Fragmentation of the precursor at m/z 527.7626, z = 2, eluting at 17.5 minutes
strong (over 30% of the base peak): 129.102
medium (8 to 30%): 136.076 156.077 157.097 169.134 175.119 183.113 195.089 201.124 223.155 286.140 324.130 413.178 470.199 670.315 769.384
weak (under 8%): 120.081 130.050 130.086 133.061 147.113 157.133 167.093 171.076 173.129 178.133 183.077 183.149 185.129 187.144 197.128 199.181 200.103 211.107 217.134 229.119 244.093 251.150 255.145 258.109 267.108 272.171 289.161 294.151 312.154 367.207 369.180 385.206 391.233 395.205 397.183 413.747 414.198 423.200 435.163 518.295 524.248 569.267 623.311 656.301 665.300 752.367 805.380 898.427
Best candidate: GVEVTVGHEQ
Estimated probability: 99%
Mods: none; Intensity explained: 60%; Cleavages seen: 6 of 9; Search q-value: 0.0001; Precursor neutral mass: 1053.511 Da; Peptide ends: one end was not made by the enzyme; Order taken from the database: G1-V2, H8-Q10
Peaks accounted for: {"a2+": 129.102, "b2+": 157.097, "y4+": 470.199, "internal VT": 201.124, "y6+": 670.315, "b3+": 286.140, "internal GH": 195.089, "y3+": 413.178, "internal VT-H2O": 183.113, "internal GHE": 324.130, "y7+": 769.384, "y5+": 569.267, "internal VT-CO": 173.129, "internal TVGH": 395.205, "y2-H2O+": 258.109, "internal HE": 267.108, "y1-NH3+": 130.050, "internal VE": 229.119, "y8+": 898.427, "internal VGHE": 423.200, "internal VE-H2O": 211.107, "b4+": 385.206, "internal GH-CO": 167.093}

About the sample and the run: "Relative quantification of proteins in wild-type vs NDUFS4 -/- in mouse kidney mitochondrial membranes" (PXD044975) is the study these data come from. Taxon: Mus musculus. Sample details: material: kidney mitochondrial membranes; genotype: Ndufs4 knockout (-/-); health: Leigh syndrome model; time: age 4-5 weeks. Protease used: trypsin. For these measurements the instrument was Q Exactive HF and fragmentation was done by HCD.